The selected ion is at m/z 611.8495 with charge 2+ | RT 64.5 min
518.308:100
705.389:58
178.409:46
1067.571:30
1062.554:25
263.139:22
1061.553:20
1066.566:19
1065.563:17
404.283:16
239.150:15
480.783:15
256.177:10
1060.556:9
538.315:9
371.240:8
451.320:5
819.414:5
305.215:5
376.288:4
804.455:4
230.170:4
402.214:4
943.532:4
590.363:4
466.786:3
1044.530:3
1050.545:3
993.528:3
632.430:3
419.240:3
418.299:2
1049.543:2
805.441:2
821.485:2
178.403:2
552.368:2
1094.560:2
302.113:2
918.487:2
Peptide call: [TMTpro]-VWDVRPF, probability 98%
Molecular formula: C53[13C]7H88N12[15N]2O13
Monoisotopic mass: 1221.6831 Da
Matched intensity: 52%
Backbone bonds with an ion: 5 of 6
Source protein: U5 small nuclear ribonucleoprotein 40 kDa protein (SNRNP40, Q96DI7)
Location: 261-267
Taxon: Homo sapiens
Peptide ends: one end was not made by the enzyme
Residues the ladder does not order: P6-F7
Interpreted peaks:
mz,ion
256.177,int(VR)
263.139,y2
302.113,int(WD)
305.215,whole tag
376.288,a1
402.214,y3-NH3
404.283,b1
419.240,y3
480.783,b5^2+
518.308,y4
590.363,b2
705.389,b3
804.455,b4
819.414,y6
943.532,b5-NH3

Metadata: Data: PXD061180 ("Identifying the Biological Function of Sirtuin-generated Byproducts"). The sample originates from Homo sapiens. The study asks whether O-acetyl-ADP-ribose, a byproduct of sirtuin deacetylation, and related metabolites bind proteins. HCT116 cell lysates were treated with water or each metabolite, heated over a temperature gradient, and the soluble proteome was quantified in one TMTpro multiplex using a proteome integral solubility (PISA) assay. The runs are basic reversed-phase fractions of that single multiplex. Conditions of this sample: strain: HCT116; material: cell lysate; extract: soluble fraction after 48-58 °C heat gradient; multiplexed treatments: water control, O-acetyl-ADP-ribose, ADP-ribose, nicotinamide, NAD, AMP (1 mM each). Protein digestion was performed with trypsin. Setup: Orbitrap Fusion Lumos, HCD.